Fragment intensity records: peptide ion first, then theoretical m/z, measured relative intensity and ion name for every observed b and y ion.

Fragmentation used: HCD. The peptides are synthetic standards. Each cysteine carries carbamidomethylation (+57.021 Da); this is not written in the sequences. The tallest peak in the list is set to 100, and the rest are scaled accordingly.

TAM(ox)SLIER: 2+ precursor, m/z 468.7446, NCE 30
173.092(41) (b2)
175.119(16) (y1)
304.162(17) (y2)
320.127(8) (b3)
382.702(16) (y6(2+))
407.159(2) (b4)
417.246(35) (y3)
530.330(24) (y4)
617.362(100) (y5)
764.397(64) (y6)
835.434(7) (y7)

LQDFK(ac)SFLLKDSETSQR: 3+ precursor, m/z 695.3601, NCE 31
175.119(2) (y1)
242.150(21) (b2)
357.177(5) (b3)
390.210(2) (y3)
475.731(11) (y8(2+))
491.257(10) (y4)
532.273(4) (y9(2+))
662.349(4) (y11(2+))
705.865(22) (y12(2+))
707.332(17) (y6)
790.918(26) (y13(2+))
822.359(28) (y7)
864.452(26) (y14(2+))
921.965(100) (y15(2+))
950.454(23) (y8)
985.995(10) (y16(2+))
1063.538(15) (y9)
1176.622(9) (y10)
1410.722(10) (y12)

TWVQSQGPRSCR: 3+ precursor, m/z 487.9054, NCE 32
175.119(2) (y1)
288.134(15) (b2)
366.682(1) (y6(2+))
474.227(10) (y8(2+))
538.257(31) (y9(2+))
587.791(100) (y10(2+))
680.831(6) (y11(2+))

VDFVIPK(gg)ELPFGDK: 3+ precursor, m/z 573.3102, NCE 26
215.103(12) (b2)
282.145(4) (y5(2+))
319.161(1) (y3)
362.171(15) (b3)
461.239(9) (b4)
466.230(1) (y4)
524.277(2) (y8(2+))
563.282(16) (y5)
572.803(100) (y9(2+))
574.324(4) (b5)
629.346(23) (y10(2+))
676.366(3) (y6)
678.880(2) (y11(2+))
752.414(8) (y12(2+))
805.409(3) (y7)
809.927(5) (y13(2+))
1144.600(10) (y9)
1257.684(1) (y10)

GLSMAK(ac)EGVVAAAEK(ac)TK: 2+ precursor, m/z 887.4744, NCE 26
147.113(3) (y1)
248.160(7) (y2)
258.145(12) (b3)
418.266(13) (y3)
460.222(19) (b5)
547.309(15) (y4)
618.346(21) (y5)
630.328(16) (b6)
657.867(11) (y12(2+))
689.383(35) (y6)
693.385(3) (y13(2+))
758.906(6) (y14(2+))
759.371(13) (b7)
760.420(63) (y7)
802.422(7) (y15(2+))
816.392(3) (b8)
859.488(74) (y8)
915.460(16) (b9)
958.557(15) (y9)
1014.529(7) (b10)
1015.578(100) (y10)
1085.566(8) (b11)
1144.621(81) (y11)
1156.603(2) (b12)
1314.726(44) (y12)
1385.763(22) (y13)

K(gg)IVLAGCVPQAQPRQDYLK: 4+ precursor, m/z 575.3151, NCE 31
147.113(5) (y1)
260.197(2) (y2)
320.213(1) (b5(2+))
348.724(2) (b6(2+))
356.229(2) (b2)
423.260(3) (y3)
428.739(1) (b7(2+))
448.574(16) (y11(3+))
455.298(4) (b3)
559.801(4) (y9(2+))
568.382(5) (b4)
615.321(3) (y16(3+))
623.831(6) (y10(2+))
639.419(6) (b5)
672.357(100) (y11(2+))
696.440(6) (b6)
721.891(5) (y12(2+))
801.906(2) (y13(2+))
830.417(2) (y14(2+))
856.471(13) (b7)
919.500(3) (y7)
955.539(2) (b8)
1047.558(1) (y8)
1118.595(3) (y9)

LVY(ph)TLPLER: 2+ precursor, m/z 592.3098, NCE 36
175.119(26) (y1)
213.160(25) (b2)
257.653(1) (y4(2+))
304.162(7) (y2)
417.246(4) (y3)
456.189(15) (b3)
514.298(100) (y4)
535.768(8) (y8(2+))
557.237(8) (b4)
627.382(21) (y5)
728.430(46) (y6)
971.460(89) (y7)
1070.528(9) (y8)

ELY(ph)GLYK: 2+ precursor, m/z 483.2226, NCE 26
147.113(45) (y1)
243.134(5) (b2)
310.176(74) (y2)
362.159(3) (y5(2+))
418.701(14) (y6(2+))
423.260(10) (y3)
480.282(45) (y4)
543.185(1) (b4)
723.311(100) (y5)
836.395(6) (y6)

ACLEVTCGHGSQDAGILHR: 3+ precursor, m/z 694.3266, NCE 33
175.119(32) (y1)
232.075(100) (b2)
312.178(16) (y2)
345.159(20) (b3)
425.262(22) (y3)
474.202(10) (b4)
538.346(1) (y4)
573.270(2) (b5)
595.367(18) (y5)
595.805(18) (y11(2+))
624.316(14) (y12(2+))
666.405(42) (y6)
704.331(29) (y13(2+))
754.855(80) (y14(2+))
781.432(12) (y7)
804.389(65) (y15(2+))
868.910(74) (y16(2+))
909.490(10) (y8)
925.452(91) (y17(2+))
996.522(15) (y9)
1053.544(53) (y10)
1190.603(10) (y11)
1247.624(14) (y12)
1407.655(4) (y13)

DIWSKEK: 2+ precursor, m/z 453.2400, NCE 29
147.113(8) (y1)
229.118(12) (b2)
276.155(6) (y2)
339.184(15) (y5(2+))
395.727(4) (y6(2+))
404.250(8) (y3)
415.198(1) (b3)
491.282(33) (y4)
677.362(100) (y5)
759.367(2) (b6)

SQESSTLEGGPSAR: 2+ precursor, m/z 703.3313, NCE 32
175.119(10) (y1)
216.098(100) (b2)
345.140(33) (b3)
430.241(12) (y4)
432.173(9) (b4)
487.262(24) (y5)
544.284(83) (y6)
620.252(3) (b6)
673.326(91) (y7)
786.410(49) (y8)
887.458(60) (y9)
974.490(62) (y10)
1061.522(83) (y11)
1190.565(92) (y12)

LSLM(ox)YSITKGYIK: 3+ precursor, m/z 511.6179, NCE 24
147.113(5) (y1)
201.123(19) (b2)
260.197(1) (y2)
355.216(1) (y6(2+))
455.274(2) (y8(2+))
461.243(1) (b4)
480.282(3) (y4)
536.805(8) (y9(2+))
608.377(2) (y5)
610.323(28) (y10(2+))
666.865(69) (y11(2+))
709.424(4) (y6)
710.381(100) (y12(2+))
822.508(2) (y7)
909.540(3) (y8)
1072.604(4) (y9)